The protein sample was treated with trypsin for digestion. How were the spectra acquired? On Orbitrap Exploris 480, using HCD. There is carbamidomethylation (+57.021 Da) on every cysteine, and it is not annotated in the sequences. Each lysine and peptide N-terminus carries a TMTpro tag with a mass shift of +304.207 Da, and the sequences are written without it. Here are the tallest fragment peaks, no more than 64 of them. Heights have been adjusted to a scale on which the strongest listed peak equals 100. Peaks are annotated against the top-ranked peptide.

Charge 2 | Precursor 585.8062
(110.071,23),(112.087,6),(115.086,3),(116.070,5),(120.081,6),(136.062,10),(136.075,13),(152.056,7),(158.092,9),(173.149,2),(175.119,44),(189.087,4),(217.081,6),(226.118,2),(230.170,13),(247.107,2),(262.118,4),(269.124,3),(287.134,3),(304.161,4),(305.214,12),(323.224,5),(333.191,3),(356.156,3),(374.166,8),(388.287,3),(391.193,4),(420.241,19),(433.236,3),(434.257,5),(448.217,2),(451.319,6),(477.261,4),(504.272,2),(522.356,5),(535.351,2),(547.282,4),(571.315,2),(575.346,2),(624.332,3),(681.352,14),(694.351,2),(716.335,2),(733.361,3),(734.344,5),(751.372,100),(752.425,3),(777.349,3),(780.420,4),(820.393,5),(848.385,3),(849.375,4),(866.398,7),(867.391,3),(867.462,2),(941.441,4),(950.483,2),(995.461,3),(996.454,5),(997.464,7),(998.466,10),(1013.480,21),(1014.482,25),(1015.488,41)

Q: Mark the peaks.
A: y1 +R at 175.119 | y2 +E at 304.161 | y3 +S at 391.193 | y5 +GV at 547.282 | y6 +F at 694.351 | y7 +G at 751.372 | b1 +N(deam) at 420.241 | b2 +G at 477.261 | b3 +F at 624.332 | b4 +G at 681.352 | b5 +V at 780.420 | y1-NH3 at 158.092 | y2-NH3 at 287.134 | y3-NH3 at 374.166 | y7-H2O at 733.361 | y7-NH3 at 734.344 | a5 at 752.425 | internal-SE-CO at 189.087 | internal-SE at 217.081 | internal-GFG at 262.118 | Imm-R-NH3 at 112.087 | Imm-F at 120.081 | tag ion at 305.214

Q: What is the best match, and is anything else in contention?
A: {"N(deam)GFGVSER": 0.99}

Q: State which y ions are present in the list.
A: y1, y2, y3, y5, y6 and y7.

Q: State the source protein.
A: Junctophilin-1 (JPH1, Q9HDC5), residues 291 to 298.

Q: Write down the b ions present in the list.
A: b1, b2, b3, b4 and b5.

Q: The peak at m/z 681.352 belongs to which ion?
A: For m/z 681.352, the assignment is b4: the first 4 residues (NGFG), charge 1+.